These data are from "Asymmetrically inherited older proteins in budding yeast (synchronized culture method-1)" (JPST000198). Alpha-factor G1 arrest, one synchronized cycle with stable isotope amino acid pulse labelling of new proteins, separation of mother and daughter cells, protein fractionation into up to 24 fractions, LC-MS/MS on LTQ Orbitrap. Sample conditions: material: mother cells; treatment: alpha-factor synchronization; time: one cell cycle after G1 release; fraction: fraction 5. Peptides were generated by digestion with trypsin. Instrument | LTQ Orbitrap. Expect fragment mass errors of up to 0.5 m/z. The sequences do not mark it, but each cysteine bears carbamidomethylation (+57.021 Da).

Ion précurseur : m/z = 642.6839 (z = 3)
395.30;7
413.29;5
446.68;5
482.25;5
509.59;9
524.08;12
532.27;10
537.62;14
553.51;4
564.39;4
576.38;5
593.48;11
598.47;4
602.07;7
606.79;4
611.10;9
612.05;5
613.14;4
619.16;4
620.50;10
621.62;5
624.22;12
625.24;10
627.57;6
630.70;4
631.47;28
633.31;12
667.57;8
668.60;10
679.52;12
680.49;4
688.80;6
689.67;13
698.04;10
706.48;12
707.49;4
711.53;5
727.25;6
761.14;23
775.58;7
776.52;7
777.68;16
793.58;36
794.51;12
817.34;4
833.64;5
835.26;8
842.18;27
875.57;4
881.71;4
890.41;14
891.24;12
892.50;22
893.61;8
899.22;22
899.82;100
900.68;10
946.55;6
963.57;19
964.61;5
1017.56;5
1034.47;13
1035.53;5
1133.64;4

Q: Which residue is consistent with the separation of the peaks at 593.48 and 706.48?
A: The step is 113.00; leucine or isoleucine (L/I) has residue mass 113.08 and matches it.

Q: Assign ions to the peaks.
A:
m/z 532.27: y4
m/z 576.38: b5-NH3
m/z 593.48: b5
m/z 611.10: y10²⁺
m/z 667.57: y11²⁺
m/z 679.52: y5
m/z 680.49: y5+i
m/z 698.04: b12²⁺
m/z 706.48: b6
m/z 707.49: b6+i
m/z 776.52: y6-NH3
m/z 793.58: y6
m/z 794.51: y6+i
m/z 875.57: y7-NH3
m/z 892.50: y7
m/z 893.61: y7+i
m/z 963.57: y8 or b8
m/z 1034.47: b9
m/z 1035.53: b9+i
m/z 1133.64: b10

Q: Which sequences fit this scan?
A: K[Label:13C(6)]DETLIEQAVNFLEHK[Label:13C(6)]
ID confidence: 99%

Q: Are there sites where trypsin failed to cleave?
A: None present.

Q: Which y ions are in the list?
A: y4, y5, y6, y7, y10 and y11.

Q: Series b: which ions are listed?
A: b5, b6, b9, b10 and b12.

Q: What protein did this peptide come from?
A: tRNA endonuclease VMS1 (VMS1, Q04311), residues 265 to 280.